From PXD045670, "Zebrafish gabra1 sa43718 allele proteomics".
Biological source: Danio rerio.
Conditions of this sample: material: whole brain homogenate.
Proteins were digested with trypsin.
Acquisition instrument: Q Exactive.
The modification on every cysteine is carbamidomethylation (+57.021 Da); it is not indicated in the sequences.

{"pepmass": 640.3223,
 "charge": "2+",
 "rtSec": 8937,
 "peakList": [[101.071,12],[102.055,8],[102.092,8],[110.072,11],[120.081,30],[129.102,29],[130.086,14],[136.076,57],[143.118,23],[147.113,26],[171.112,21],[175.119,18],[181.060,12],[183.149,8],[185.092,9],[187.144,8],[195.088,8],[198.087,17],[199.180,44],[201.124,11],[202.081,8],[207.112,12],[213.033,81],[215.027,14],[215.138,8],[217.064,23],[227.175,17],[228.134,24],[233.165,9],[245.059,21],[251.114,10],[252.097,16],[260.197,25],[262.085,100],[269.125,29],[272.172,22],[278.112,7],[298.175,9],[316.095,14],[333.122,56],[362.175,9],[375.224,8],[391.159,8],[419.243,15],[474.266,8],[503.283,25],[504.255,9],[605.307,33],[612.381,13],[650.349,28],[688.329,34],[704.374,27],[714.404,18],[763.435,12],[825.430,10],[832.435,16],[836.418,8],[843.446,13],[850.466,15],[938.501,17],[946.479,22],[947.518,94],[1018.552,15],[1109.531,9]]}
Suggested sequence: M(+15.99)NAPSLFGADIK
Estimated probability: 99%
Competing matches: none found
Modified residues: oxidation on M1; Molecular formula: C56H90N14O18S; Monoisotopic mass: 1278.6278 Da; Error: +1.7 ppm; Matched intensity: 43%; Residues whose order the peaks leave open: M1-N2, G8-A9
Explained peaks: 147.113 (y1 +K); 260.197 (y2 +I); 375.224 (y3 +D); 503.283 (y5 +GA); 650.349 (y6 +F); 763.435 (y7 +L); 850.466 (y8 +S); 947.518 (y9 +P); 474.266 (y9++); 1018.552 (y10 +A); 262.085 (b2 +M(+15.99)N); 333.122 (b3 +A); 129.102 (y1-H2O); 130.086 (y1-NH3); 198.087 (b2-CH4SO); 245.059 (b2-NH3); 269.125 (b3-CH4SO); 316.095 (b3-NH3); 298.175 (internal PSL); 391.159 (internal FGAD); 120.081 (imm. F)
Further peaks fit a co-eluting peptide: VAYNQVADIMR (2+, m/z 640.33): 171.112 (b2); 175.119 (y1); 419.243 (y3); 605.307 (y5); 704.374 (y6); 832.435 (y7); 946.479 (y8)